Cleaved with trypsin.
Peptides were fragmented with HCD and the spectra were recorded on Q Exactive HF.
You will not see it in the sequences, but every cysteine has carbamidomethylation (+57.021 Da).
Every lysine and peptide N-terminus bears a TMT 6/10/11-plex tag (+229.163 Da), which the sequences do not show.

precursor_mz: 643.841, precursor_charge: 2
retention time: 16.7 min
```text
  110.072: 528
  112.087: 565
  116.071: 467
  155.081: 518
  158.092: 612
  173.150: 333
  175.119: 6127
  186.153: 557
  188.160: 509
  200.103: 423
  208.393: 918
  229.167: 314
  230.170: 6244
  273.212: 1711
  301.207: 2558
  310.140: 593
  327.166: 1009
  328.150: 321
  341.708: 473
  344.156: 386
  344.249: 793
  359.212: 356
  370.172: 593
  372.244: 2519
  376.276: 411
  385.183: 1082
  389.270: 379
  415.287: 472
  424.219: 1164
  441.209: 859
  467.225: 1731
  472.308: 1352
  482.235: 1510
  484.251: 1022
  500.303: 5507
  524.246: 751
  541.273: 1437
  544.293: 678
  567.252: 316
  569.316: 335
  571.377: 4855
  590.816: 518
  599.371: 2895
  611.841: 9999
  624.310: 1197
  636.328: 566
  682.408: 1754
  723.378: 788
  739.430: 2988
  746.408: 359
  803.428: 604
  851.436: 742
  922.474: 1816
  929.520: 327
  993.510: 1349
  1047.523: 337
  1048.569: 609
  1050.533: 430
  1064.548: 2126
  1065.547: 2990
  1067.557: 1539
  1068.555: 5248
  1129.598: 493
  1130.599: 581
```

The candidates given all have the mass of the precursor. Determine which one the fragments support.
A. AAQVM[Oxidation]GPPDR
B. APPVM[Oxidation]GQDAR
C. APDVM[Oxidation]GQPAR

Which one? A, AAQVM[Oxidation]GPPDR. How many b and y ions does each candidate match? 9 for A, 2 for B and 2 for C.

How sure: 0.99
Ion assignments: 112.087 (R-NH3 immonium), 158.092 (y1-NH3), 175.119 (y1), 230.170 (whole tag), 273.212 (a1), 301.207 (b1), 310.140 (int(PPD)), 344.249 (a2), 370.172 (y3-NH3), 372.244 (b2), 385.183 (y7-H2O 2+), 467.225 (y4-NH3), 472.308 (a3), 484.251 (y4), 500.303 (b3), 524.246 (y5-NH3), 541.273 (y5), 571.377 (a4), 599.371 (b4), 611.841 (precursor-CH4SO 2+), 624.310 (y6-CH4SO), 682.408 (b5-CH4SO), 723.378 (y7-CH4SO), 739.430 (b6-CH4SO), 746.408 (b5), 803.428 (b6), 851.436 (y8-CH4SO), 922.474 (y9-CH4SO), 1048.569 (b9-CH4SO)